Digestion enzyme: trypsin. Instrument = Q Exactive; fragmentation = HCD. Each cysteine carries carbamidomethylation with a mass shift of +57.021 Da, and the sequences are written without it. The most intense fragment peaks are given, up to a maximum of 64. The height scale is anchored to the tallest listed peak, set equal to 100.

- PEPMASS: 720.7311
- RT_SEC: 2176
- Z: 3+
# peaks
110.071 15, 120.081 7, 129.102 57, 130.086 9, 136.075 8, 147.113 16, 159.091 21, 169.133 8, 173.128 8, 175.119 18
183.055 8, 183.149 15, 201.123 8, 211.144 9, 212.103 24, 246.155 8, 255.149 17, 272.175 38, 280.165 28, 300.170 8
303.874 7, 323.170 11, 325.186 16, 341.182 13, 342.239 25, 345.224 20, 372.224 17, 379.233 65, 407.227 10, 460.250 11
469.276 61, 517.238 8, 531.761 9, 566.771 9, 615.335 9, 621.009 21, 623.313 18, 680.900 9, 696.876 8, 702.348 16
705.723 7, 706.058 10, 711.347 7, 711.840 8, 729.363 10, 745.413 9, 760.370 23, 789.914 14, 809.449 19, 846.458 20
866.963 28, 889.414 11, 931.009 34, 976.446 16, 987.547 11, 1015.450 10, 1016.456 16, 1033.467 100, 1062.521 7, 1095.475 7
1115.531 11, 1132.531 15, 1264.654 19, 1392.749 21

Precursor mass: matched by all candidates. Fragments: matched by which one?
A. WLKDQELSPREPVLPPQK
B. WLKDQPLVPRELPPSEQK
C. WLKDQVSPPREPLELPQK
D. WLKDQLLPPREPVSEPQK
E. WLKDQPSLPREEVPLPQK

A - WLKDQELSPREPVLPPQK. Matches among the b and y ions: 12 for A, 7 for B, 8 for C, 8 for D and 9 for E.

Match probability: 0.99
Labelled peaks: {"129.10": "y1-18", "130.09": "y1-17", "147.11": "y1", "159.09": "W immonium", "272.18": "a2", "300.17": "b2", "323.17": "int(PPQ)", "372.22": "y3", "469.28": "y4", "621.01": "y16^3", "680.90": "y12^2", "745.41": "y13^2", "789.91": "b13^2", "809.45": "y14^2", "846.46": "b14^2", "866.96": "y15^2", "931.01": "y16^2", "987.55": "y17^2"}